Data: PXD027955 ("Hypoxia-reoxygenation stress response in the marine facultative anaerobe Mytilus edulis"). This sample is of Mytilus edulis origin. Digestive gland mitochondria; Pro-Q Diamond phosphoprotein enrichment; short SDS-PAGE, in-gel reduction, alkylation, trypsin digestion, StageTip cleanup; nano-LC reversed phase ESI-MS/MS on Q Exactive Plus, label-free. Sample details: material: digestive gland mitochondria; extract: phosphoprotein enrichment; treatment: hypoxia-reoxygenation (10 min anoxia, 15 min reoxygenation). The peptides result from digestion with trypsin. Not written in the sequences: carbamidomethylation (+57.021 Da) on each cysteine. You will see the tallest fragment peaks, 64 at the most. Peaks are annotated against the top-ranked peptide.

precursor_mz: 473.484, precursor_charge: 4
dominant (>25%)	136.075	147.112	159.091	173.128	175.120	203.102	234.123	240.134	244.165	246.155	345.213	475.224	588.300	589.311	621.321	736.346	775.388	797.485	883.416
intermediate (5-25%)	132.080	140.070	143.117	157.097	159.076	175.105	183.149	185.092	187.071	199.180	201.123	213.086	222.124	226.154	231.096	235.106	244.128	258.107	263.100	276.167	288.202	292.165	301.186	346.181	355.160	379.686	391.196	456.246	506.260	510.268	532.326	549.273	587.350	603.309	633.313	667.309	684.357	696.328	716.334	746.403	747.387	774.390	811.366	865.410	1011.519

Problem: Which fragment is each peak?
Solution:
m/z 136.075: Imm-Y
m/z 147.112: y1+
m/z 175.105: a2+
m/z 185.092: b2-H2O+
m/z 203.102: b2+
m/z 226.154: y2-H2O+
m/z 244.165: y2+
m/z 258.107: int DAA
m/z 345.213: y3+
m/z 391.196: int KFD
m/z 456.246: y4-H2O+
m/z 506.260: y8++
m/z 510.268: int AYKF
m/z 603.309: y5-H2O+
m/z 621.321: y5+
m/z 716.334: y12++
m/z 736.346: y6+
m/z 865.410: y7-H2O+
m/z 883.416: y7+
m/z 1011.519: y8+

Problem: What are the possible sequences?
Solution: TTEKDAAYKFDFETPK - 0.99